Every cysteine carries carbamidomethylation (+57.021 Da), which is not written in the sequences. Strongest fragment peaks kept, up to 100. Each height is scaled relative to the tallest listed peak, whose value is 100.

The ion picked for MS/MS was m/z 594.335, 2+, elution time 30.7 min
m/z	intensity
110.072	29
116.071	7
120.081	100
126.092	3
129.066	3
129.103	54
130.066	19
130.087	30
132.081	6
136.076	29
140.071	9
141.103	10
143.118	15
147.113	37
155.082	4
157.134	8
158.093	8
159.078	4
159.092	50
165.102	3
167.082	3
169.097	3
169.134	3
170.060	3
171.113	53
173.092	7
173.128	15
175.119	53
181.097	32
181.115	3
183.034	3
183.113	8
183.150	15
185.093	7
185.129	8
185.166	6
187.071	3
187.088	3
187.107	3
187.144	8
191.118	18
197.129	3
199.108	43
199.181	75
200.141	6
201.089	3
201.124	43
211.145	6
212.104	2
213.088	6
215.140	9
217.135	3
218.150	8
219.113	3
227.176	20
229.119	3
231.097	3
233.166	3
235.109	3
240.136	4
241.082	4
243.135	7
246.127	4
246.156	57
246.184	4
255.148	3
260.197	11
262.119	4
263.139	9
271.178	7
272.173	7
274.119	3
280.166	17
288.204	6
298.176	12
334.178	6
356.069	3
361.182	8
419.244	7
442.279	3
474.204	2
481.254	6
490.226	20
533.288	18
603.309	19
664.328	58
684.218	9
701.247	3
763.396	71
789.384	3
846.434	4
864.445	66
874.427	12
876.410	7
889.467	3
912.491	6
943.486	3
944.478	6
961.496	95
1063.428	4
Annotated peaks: {"961.496": "y8", "199.181": "a2", "763.396": "y6", "864.445": "y7", "664.328": "y5", "175.119": "y1", "227.176": "b2", "533.288": "y4", "280.166": "internal-PTV-H2O", "298.176": "internal-PTV", "158.093": "y1-NH3", "271.178": "y2-NH3", "419.244": "y3", "944.478": "y8-NH3", "481.254": "y8++", "288.204": "y2", "846.434": "y7-H2O", "943.486": "y8-H2O"}
Putative IDs:
- ILPTVMNMLR (99%)
Formula: C52H94N14O13S2
Bonds covered: 8 of 9
Precursor neutral mass: 1186.655 Da
Order not shown by the fragments: none

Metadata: The protein sample was treated with trypsin for digestion. Acquisition was done on Q Exactive.